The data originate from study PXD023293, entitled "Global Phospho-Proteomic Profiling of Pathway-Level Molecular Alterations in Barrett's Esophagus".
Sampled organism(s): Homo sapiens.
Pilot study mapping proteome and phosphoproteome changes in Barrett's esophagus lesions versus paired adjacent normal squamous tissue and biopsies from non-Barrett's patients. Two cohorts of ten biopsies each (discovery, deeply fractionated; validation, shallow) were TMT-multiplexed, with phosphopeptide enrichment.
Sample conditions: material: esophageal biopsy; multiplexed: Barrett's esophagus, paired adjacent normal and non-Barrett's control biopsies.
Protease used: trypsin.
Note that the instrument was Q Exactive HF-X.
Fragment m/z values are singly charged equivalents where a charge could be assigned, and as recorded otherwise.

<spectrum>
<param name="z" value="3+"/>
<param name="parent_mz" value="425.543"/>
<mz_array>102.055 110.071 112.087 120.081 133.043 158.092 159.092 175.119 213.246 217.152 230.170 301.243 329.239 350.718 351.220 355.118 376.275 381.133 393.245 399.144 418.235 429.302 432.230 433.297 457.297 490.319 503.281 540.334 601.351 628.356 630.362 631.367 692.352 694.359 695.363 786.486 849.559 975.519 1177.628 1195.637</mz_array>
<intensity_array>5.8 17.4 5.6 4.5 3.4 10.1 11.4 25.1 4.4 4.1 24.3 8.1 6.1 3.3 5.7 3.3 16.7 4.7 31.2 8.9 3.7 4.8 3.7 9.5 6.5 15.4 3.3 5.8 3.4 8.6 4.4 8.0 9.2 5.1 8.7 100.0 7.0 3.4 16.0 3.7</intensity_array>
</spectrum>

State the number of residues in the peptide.
The peptide has 9 residues.

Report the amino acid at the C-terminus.
Lysine [K].

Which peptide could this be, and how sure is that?
C[+57.0215]THWAEGGK[+229.1629]
How sure: confident, 98%
Next best: -

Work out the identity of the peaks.
230.170 = tag ion, 110.071 = imm. H, 376.275 = y1, 490.319 = y3, 159.092 = imm. W, 433.297 = y2, 399.144 = b3, 102.055 = imm. E, 381.133 = b3-H2O, 217.152 = y2^2, 133.043 = a1, 601.351 = y4-H2O

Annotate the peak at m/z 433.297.
m/z 433.297 is y2: the last 2 residues (GK), charge 1+.

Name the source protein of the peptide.
C-1-tetrahydrofolate synthase, cytoplasmic (MTHFD1, P11586), residues 785 to 793.